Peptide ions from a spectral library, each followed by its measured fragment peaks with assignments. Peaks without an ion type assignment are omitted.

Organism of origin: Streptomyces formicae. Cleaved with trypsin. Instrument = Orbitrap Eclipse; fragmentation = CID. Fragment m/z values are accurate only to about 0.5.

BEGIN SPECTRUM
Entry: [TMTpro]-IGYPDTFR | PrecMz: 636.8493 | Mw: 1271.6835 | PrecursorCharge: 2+
m/z	rel_int	annotation
305.16	7.6	y2-NH3
390.23	7.5	a1
406.23	2.3	y3-NH3
418.27	25.5	b1
423.22	85.2	y3
475.30	8.0	b2
476.15	2.9	b2 iso1
610.40	17.0	a3
618.27	4.3	y5-NH3
627.80	13.0	p-H2O²⁺
850.49	100.0	b5
851.46	8.5	b5 iso1
855.38	35.8	y7
856.27	6.1	y7 iso1
933.55	2.4	b6-H2O
951.51	6.8	b6
1098.53	10.3	b7
1099.56	2.2	b7 iso1
END SPECTRUM
ID confidence: high, 99%